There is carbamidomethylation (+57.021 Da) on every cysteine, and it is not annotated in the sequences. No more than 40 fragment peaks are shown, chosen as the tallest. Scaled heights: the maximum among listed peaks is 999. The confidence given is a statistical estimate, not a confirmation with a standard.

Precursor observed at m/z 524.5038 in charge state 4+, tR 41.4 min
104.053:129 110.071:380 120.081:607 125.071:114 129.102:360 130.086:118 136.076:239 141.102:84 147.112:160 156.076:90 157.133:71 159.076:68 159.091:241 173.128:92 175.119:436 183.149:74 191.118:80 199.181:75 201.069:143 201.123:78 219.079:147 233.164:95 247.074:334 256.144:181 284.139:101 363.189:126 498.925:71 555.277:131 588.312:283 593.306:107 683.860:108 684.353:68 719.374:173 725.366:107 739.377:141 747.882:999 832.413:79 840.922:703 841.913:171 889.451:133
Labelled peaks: 175.119 [y1]; 588.312 [y6]; 725.366 [y7]; 363.189 [y7(2+)]; 683.860 [y12(2+)]; 719.374 [y13(2+)]; 747.882 [y14(2+)]; 498.925 [y14(3+)]; 840.922 [y15(2+)]; 889.451 [y16(2+)]; 593.306 [y16(3+)]; 247.074 [b2]; 739.377 [y14-NH3(2+)]; 832.413 [y15-NH3(2+)]; 219.079 [a2]; 256.144 [int(PW-CO)]; 284.139 [int(PW)]; 104.053 [immonium M]; 110.071 [immonium H]; 159.091 [immonium W]
Candidates, best first:
1) MDAPWGAGERWLHGAAVDR 99%
Modifications: none | Molecular formula: C92H135N29O26S | Monoisotopic mass: 2093.9854 Da | Error: +0.3 ppm | Explained intensity: 63% | Bond coverage: 9 of 18 | Neutral mass: 2093.986 Da | Order not shown by the fragments: M1-D2, G8-L12, G14-D18

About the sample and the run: Fragment ions were generated by HCD. Source: synthetic peptides.